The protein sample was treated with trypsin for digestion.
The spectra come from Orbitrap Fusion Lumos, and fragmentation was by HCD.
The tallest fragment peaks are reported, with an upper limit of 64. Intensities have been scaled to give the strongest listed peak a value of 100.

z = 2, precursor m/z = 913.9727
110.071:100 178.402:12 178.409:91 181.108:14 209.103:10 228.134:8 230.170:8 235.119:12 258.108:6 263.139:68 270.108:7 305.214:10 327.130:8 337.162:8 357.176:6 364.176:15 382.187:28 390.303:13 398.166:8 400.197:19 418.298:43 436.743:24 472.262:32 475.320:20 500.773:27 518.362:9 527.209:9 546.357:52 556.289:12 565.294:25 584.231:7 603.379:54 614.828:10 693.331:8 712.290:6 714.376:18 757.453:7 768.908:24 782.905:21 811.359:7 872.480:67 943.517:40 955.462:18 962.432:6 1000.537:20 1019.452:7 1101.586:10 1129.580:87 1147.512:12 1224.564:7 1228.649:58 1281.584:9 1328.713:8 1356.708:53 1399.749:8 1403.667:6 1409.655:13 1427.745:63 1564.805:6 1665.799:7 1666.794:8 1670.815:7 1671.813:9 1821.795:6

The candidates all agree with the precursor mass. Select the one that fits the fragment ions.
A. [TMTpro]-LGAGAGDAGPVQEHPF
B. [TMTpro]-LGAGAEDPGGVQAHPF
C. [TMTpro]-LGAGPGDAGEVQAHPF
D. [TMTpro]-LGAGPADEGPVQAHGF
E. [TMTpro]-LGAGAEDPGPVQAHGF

C, that is, [TMTpro]-LGAGPGDAGEVQAHPF.

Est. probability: 0.99
Annotation: 263.139 y2; 400.197 y3; 955.462 y9; 1224.564 y12; 1281.584 y13; 1409.655 y15; 418.298 b1; 475.320 b2; 546.357 b3; 603.379 b4; 757.453 b6; 872.480 b7; 943.517 b8; 1000.537 b9; 1129.580 b10; 1228.649 b11; 1356.708 b12; 1427.745 b13; 1564.805 b14; 782.905 b14^2+; 382.187 y3-18; 390.303 a1; 518.362 a3; 1101.586 a10; 1328.713 a12; 1399.749 a13; 181.108 internal AH-28; 209.103 internal AH; 228.134 internal VQ; 235.119 internal HP; 258.108 internal AGE; 270.108 internal PGD; 327.130 internal GPGD; 337.162 internal QAH; 357.176 internal EVQ; 398.166 internal PGDAG; 527.209 internal PGDAGE; 110.071 H immonium; 305.214 tag ion